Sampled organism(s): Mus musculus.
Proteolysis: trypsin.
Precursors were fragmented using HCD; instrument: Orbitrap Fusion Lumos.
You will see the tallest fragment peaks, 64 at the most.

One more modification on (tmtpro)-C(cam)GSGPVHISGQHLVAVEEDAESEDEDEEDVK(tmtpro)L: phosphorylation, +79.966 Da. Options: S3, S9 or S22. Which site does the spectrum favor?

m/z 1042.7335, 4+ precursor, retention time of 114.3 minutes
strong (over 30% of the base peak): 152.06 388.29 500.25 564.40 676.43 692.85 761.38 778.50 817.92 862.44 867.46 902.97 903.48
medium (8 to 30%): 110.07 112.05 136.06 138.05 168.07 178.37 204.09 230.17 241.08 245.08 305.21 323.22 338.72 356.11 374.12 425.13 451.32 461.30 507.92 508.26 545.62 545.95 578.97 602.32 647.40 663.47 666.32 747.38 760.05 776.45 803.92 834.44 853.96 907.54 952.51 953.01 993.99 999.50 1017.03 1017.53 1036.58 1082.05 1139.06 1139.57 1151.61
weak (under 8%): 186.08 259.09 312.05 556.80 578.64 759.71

S22 bears the modification, and the peptide is (tmtpro)-C(cam)GSGPVHISGQHLVAVEEDAES(ph)EDEDEEDVK(tmtpro)L. Ion evidence (b12++ at 761.38, b13++ at 817.92 and b14++ at 867.46) fits S22, not S9. S22 accounts for b12++ at 761.38, b13++ at 817.92 and b14++ at 867.46, which S3 cannot do.

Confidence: 99%
Interpreted peaks: 110.07 imm. H, 241.08 internal EE-H2O, 245.08 internal ED, 259.09 internal EE, 305.21 intact tag, 356.11 internal EED-H2O, 374.12 internal EED, 500.25 b7++, 507.92 b12+++, 508.26 b12+++ M+1, 545.62 b13+++, 545.95 b13+++ M+1, 556.80 b8++, 564.40 y2, 578.64 b14+++, 578.97 b14+++ M+1, 602.32 b15+++, 647.40 internal DVK(tmtpro), 663.47 y3, 666.32 b4, 692.85 b11++, 759.71 b19+++, 760.05 b19+++ M+1, 761.38 b12++, 776.45 internal EDVK(tmtpro), 778.50 y4, 817.92 b13++, 834.44 a6, 862.44 b6, 867.46 b14++, 902.97 b15++, 903.48 b15++ M+1, 907.54 y5, 952.51 b16++, 953.01 b16++ M+1, 999.50 b7, 1017.03 b17++, 1017.53 b17++ M+1, 1036.58 y6, 1139.06 b19++, 1139.57 b19++ M+1, 1151.61 y7